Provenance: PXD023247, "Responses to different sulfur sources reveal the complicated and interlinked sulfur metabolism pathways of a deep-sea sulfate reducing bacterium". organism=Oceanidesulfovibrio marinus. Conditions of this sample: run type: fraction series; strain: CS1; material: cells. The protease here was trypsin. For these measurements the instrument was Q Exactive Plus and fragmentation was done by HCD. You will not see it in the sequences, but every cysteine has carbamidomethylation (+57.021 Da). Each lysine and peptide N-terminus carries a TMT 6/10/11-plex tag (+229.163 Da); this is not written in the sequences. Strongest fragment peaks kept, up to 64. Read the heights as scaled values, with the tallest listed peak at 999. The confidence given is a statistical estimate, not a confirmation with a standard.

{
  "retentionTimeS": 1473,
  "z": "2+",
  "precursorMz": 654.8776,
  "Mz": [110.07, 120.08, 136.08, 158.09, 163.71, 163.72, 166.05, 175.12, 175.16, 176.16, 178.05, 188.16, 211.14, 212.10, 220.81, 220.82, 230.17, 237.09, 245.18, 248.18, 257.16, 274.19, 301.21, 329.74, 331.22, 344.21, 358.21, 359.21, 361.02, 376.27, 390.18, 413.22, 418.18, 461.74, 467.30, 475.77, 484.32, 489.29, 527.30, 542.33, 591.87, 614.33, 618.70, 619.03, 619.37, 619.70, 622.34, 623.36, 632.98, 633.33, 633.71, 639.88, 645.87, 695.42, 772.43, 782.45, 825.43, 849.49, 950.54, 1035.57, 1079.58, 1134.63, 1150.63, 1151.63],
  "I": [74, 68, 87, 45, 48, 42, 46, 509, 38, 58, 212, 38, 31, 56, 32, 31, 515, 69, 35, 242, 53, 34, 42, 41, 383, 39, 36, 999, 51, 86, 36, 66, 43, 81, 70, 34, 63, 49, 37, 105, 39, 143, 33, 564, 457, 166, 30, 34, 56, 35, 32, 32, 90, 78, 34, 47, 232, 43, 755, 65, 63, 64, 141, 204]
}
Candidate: EPASPNPLVR - 0.99
Molecular formula: C55[13C]4H98N15[15N]O17
Monoisotopic mass: 1307.7400 Da
Precursor error: +0.5 ppm
Explained intensity: 53%
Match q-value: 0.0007
Residues whose order the peaks leave open: P2-A3, P5-N6, P7-L8
Fragment ions:
175.12,y1 +R
274.19,y2 +V
484.32,y4 +PL
695.42,y6 +PN
782.45,y7 +S
950.54,y9 +PA
475.77,y9++
359.21,b1 +E
527.30,b3 +PA
614.33,b4 +S
825.43,b6 +PN
1035.57,b8 +PL
1134.63,b9 +V
158.09,y1-NH3
257.16,y2-NH3
467.30,y4-NH3
331.22,a1
645.87,precursor-H2O++
211.14,int PL
212.10,int PN
230.17,tag ion